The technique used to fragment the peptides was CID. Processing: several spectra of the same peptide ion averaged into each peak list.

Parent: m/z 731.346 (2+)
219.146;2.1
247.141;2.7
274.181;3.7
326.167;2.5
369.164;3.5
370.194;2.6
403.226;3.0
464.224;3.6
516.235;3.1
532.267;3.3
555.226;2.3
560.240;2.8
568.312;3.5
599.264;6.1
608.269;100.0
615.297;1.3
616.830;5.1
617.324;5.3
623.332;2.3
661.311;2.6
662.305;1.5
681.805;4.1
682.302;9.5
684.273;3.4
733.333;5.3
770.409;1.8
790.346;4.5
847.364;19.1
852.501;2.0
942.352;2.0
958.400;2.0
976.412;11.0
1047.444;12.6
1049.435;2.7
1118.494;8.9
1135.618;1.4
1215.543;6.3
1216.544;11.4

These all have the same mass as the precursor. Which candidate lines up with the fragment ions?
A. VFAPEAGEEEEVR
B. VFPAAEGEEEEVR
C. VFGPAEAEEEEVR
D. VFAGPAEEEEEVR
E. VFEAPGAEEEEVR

Option B, VFPAAEGEEEEVR. Per candidate, the matched b and y ions number 12 for A, 14 for B, 9 for C, 9 for D and 9 for E.

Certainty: confident
Annotated peaks: 219.15: a2, 247.14: b2, 274.18: y2, 403.23: y3, 532.27: y4, 555.23: int. PAAEGE, 599.26: y11-H2O++, 608.27: y11++, 615.30: b6, 661.31: y5, 662.31: y5 13C, 681.81: y12++, 790.35: y6, 847.36: y7, 958.40: y8-H2O, 976.41: y8, 1047.44: y9, 1118.49: y10, 1215.54: y11